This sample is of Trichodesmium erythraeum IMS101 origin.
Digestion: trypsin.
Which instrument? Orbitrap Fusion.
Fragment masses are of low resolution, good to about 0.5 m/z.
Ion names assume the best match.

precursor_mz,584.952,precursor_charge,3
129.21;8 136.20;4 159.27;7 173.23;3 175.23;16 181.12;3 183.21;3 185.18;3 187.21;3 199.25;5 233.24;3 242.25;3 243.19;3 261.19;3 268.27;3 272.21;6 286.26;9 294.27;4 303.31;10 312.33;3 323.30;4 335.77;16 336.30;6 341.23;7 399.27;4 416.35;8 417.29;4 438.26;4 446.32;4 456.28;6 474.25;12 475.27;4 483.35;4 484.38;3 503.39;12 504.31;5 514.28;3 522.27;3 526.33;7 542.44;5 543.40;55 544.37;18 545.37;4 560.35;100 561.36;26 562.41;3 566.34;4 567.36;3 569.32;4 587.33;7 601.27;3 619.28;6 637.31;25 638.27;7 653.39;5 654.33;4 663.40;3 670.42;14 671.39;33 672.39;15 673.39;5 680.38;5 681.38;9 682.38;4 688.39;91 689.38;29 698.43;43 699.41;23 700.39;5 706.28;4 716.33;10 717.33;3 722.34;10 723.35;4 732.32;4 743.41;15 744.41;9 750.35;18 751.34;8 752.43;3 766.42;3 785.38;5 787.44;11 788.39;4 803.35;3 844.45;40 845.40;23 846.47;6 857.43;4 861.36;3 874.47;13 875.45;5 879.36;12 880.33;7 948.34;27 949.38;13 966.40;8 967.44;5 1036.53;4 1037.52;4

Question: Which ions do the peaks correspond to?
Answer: {"175.23": "y1 +R", "303.31": "y2 +Q", "416.35": "y3 +L", "503.39": "y4 +S", "560.35": "y5 +G", "688.39": "y6 +Q", "787.44": "y7 +V", "874.47": "y8 +S", "261.19": "b2 +YP", "522.27": "b5 +SSS", "637.31": "b6 +D", "750.35": "b7 +L", "879.36": "b8 +E", "966.40": "b9 +S", "286.26": "y2-NH3", "399.27": "y3-NH3", "543.40": "y5-NH3", "670.42": "y6-H2O", "671.39": "y6-NH3", "619.28": "b6-H2O", "732.32": "b7-H2O", "722.34": "a7", "544.37": "y5-NH3+i", "561.36": "y5+i", "638.27": "b6+i", "672.39": "y6-NH3+i", "689.38": "y6+i", "751.34": "b7+i", "788.39": "y7+i", "875.45": "y8+i", "880.33": "b8+i", "967.44": "b9+i"}

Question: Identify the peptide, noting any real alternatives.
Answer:
1) YPSSSDLESVQGSLQR, probability 99%

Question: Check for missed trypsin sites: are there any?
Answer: There are none.

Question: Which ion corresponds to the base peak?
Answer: The m/z 560.35 peak is y5, meaning the last 5 residues (GSLQR), charge 1+.

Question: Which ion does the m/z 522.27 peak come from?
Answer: The annotation at m/z 522.27 is b5, which stands for the first 5 residues (YPSSS), charge 1+.

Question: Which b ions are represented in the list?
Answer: b2, b5, b6, b7, b8 and b9.